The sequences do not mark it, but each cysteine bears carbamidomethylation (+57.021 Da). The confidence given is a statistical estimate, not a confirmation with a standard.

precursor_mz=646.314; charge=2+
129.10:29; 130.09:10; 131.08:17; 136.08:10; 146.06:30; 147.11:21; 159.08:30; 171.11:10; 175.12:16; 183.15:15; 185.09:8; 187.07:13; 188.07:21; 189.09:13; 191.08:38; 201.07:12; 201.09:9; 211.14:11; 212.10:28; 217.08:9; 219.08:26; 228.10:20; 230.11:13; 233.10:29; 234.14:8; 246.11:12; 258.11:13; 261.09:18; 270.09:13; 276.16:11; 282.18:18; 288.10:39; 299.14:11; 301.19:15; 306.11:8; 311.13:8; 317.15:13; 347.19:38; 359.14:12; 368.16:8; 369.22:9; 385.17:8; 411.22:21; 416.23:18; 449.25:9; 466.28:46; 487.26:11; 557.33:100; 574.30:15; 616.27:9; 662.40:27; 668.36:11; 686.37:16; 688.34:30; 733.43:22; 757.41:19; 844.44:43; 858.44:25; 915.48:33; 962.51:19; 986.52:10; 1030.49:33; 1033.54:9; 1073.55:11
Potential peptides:
  MSSAASAEPIAEK, secure, 99%
Modifications: none; Calculated mass: 1290.6126 Da; Matched intensity: 50%; Bonds covered: 10 of 12; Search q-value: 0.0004; Measured neutral mass: 1290.613 Da; Cleavage: one end was not made by the enzyme; Order taken from the database: M1-S2, P9-I10
What each peak is: 129.10: y1-H2O+; 130.09: y1-NH3+; 147.11: y1+; 191.08: a2+; 201.07: b2-H2O+; 212.10: int SAA-H2O; 219.08: b2+; 228.10: int SSA-H2O; 230.11: int SAA; 246.11: int SSA; 276.16: y2+; 282.18: int PIA; 288.10: b3-H2O+; 306.11: b3+; 317.15: int SSAA; 347.19: y3+; 359.14: b4-H2O+; 411.22: int AEPI; 557.33: y5+; 668.36: y6-H2O+; 686.37: y6+; 757.41: y7+; 844.44: y8+; 915.48: y9+; 986.52: y10+; 1073.55: y11+

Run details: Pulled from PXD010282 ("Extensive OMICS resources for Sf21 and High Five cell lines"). Species listed for the study: Spodoptera frugiperda and Trichoplusia ni. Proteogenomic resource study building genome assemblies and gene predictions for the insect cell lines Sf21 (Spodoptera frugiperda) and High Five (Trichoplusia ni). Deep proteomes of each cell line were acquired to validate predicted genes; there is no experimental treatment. Experimental condition: strain: Sf21; material: cells; extract: tryptic peptides, high pH reversed-phase prefractionated; method: MaxQuant Andromeda peak list, HCD FTMS. For digestion, trypsin was used. Peaks come from MaxQuant's processed lists, in which most multiply charged fragments are given as 1+.